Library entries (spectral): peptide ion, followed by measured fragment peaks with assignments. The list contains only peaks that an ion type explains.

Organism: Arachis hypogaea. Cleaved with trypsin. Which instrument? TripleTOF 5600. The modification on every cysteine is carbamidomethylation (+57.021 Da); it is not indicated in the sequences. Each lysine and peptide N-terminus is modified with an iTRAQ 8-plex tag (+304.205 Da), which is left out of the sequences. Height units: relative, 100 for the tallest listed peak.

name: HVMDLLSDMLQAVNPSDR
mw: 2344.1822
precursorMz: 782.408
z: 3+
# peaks
110.072  58 imm(H)
175.122  70 y1
442.267  92 b1
457.205  40 y4-NH3
474.236  55 y4
507.289  27 b6^2
513.336  25 a2
541.343  51 b2
588.266  67 y5
599.305  44 b8-H2O^2
687.329  45 y6
758.374  61 y7
787.407  100 b4
886.426  27 y8
999.513  49 y9
1215.635  90 b8
ID confidence: 99%